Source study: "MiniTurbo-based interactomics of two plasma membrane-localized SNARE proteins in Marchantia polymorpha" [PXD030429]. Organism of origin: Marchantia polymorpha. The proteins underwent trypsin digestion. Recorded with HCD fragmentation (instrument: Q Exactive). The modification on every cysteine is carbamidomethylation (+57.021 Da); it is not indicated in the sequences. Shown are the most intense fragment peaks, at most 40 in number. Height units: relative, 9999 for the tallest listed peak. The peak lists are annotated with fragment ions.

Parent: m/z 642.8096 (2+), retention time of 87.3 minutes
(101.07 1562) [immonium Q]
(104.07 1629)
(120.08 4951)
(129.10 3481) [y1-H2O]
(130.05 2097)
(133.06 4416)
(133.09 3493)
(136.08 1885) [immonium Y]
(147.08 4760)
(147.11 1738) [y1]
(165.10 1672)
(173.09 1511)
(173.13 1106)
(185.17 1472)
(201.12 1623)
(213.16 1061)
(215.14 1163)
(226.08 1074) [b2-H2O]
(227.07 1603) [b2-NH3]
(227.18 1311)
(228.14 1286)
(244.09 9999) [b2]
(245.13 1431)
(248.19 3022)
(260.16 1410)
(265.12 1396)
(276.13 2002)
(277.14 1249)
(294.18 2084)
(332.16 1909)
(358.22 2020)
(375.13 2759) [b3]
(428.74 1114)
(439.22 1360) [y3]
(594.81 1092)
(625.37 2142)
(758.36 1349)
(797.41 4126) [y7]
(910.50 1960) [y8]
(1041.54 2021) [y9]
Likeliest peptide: DQMLGSTLYEK (prob. 0.99)
Matched intensity: 38%
Measured neutral mass: 1283.605 Da
Residues the ladder does not order: D1-Q2, G5-L8, Y9-E10